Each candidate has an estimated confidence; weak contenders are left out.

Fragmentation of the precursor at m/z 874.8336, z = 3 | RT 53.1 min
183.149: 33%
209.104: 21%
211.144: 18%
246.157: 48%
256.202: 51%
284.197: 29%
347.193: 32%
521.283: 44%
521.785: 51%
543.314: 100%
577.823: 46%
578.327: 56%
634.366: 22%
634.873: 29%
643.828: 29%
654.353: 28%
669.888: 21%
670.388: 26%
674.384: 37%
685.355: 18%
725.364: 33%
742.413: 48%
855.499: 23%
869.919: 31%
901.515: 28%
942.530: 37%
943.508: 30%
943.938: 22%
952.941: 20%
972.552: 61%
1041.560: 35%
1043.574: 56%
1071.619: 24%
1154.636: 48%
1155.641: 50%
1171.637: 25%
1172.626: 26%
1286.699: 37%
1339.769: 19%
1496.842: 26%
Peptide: [+57.0215]-LLSVKDAQELIALQASLTQPVAEK
P(correct): 0.15
Not ruled out: LLSVKDAQE[+57.0215]LIALQASLTQPVAEK, 0.15
Measured neutral mass: 2621.479 Da
Matched peaks, taking the likeliest candidate: 256.202 -> a2, 284.197 -> b2, 347.193 -> y3, 521.283 -> b9^2, 521.785 -> b9^2 isotope, 543.314 -> y5, 577.823 -> b10^2, 578.327 -> b10^2 isotope, 634.366 -> b11^2, 634.873 -> b11^2 isotope, 654.353 -> y6-NH3, 669.888 -> b12^2, 670.388 -> b12^2 isotope, 1041.560 -> b9, 1043.574 -> y10, 1154.636 -> b10, 1155.641 -> b10 isotope, 1171.637 -> y11

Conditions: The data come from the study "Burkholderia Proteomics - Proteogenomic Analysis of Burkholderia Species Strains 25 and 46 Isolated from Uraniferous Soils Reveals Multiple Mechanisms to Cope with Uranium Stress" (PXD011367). This one is from Burkholderia sp. H5.7(2011). Conditions of this sample: strain: SRS-46; genome: SAMN08567954; material: cells; treatment: uranyl nitrate; dose: 1000 µM uranium; time: 1 day; medium: 4 M medium with 0.04% yeast extract. For digestion, trypsin was used. Measured on Q Exactive.